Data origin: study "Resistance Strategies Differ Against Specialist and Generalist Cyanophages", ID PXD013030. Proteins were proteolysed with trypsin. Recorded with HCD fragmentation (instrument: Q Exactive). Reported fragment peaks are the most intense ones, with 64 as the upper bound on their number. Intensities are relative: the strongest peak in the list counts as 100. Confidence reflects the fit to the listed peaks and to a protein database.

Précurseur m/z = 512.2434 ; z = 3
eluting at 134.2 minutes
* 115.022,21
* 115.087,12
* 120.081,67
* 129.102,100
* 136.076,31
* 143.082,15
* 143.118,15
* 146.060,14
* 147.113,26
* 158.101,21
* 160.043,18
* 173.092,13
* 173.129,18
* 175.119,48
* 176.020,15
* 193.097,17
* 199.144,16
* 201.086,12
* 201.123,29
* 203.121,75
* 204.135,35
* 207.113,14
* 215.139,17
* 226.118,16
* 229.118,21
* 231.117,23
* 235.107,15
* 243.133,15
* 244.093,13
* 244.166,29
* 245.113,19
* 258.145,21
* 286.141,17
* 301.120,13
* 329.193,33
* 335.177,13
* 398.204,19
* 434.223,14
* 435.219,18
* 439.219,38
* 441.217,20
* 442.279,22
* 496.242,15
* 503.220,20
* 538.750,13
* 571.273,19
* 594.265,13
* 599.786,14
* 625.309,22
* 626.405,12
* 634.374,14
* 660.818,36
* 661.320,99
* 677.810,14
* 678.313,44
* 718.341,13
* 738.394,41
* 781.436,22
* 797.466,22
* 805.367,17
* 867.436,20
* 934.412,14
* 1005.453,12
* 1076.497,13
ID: MVVEAAESFGW(ox)HR
Reliability: 0.65
Also possible: MVVEAAESFGWH(ox)R 0.10
These differ only in where the modification sits.
Peak annotations under the best match: {"y1": 175.119, "y4": 571.273, "y4++": 286.141, "y5": 718.341, "y6": 805.367, "y7": 934.412, "y8": 1005.453, "y9": 1076.497, "y9++": 538.750, "b2": 231.117, "y3-H2O": 496.242, "y10-H2O++": 594.265, "b4-H2O": 441.217, "a2": 203.121, "imm F": 120.081}